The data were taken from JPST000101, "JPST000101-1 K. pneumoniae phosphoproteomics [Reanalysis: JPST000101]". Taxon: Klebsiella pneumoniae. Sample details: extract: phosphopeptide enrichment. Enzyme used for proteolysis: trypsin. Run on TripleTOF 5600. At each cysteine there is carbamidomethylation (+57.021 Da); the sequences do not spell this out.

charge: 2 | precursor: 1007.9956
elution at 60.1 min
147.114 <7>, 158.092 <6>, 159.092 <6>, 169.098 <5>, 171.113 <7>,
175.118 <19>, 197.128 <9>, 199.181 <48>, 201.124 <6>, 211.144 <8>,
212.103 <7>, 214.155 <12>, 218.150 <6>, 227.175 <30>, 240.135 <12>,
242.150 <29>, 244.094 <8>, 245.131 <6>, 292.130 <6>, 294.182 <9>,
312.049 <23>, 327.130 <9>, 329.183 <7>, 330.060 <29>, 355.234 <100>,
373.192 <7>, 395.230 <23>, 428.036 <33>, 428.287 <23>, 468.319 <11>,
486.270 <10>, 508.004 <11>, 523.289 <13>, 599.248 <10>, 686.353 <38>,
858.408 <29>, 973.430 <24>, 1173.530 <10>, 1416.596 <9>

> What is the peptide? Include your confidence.
LIQLMNETVDGDYQTFK
Conf.: 99%

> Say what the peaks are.
| m/z | ion |
|---|---|
| 147.114 | y1 |
| 294.182 | y2 |
| 395.230 | y3 |
| 523.289 | y4 |
| 686.353 | y5 |
| 858.408 | y7 |
| 973.430 | y8 |
| 227.175 | b2 |
| 355.234 | b3 |
| 468.319 | b4 |
| 199.181 | a2 |
| 201.124 | int(TV) |
| 214.155 | int(IQ-CO) |
| 242.150 | int(IQ) |
| 244.094 | int(NE) |
| 245.131 | int(LM) |
| 292.130 | int(YQ) |
| 373.192 | int(QLM) |

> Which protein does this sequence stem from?
Pyruvate dehydrogenase E1 component (aceE, A0A332TXF8), residues 311 to 327 (other genes whose proteins hold it: 1).